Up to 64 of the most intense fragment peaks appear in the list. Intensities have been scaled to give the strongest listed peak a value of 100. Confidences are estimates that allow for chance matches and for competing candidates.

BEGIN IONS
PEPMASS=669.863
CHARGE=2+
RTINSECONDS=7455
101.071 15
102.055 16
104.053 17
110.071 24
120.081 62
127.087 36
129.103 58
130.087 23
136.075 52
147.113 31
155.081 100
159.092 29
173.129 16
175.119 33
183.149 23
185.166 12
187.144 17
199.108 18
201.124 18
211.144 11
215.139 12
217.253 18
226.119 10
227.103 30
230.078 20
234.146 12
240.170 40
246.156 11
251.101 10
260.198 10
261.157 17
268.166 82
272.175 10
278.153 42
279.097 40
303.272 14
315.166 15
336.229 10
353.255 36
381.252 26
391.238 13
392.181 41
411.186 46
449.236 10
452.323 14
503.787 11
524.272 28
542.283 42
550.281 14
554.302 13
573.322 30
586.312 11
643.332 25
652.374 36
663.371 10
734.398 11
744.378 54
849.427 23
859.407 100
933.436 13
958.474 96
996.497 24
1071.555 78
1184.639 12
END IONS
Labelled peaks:
| m/z | ion |
|---|---|
| 175.119 | y1 +R |
| 246.156 | y2 +A |
| 586.312 | y5 +GPW |
| 643.332 | y6 +G |
| 744.378 | y7 +T |
| 859.407 | y8 +D |
| 958.474 | y9 +V |
| 1071.555 | y10 +L |
| 1184.639 | y11 +I |
| 155.081 | b2 +GP |
| 268.166 | b3 +I |
| 381.252 | b4 +L |
| 127.087 | a2 |
| 240.170 | a3 |
| 353.255 | a4 |
| 183.149 | int(PI-CO) |
| 211.144 | int(PI) |
| 159.092 | imm(W) |
Proposed peptides:
1) GPILVDTGGPWAR [99%]
Explained intensity: 44%; Backbone bonds with an ion: 9 of 12; Organism: Homo sapiens; Order taken from the database: G1-P2, G9-W11

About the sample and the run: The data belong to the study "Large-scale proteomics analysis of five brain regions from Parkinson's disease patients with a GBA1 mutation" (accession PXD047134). Sample organism: Homo sapiens. Sample details: material: brain tissue; clinical group: idiopathic Parkinson's disease. The proteins were cleaved with trypsin. Peptides were fragmented with HCD and the spectra were recorded on Q Exactive HF.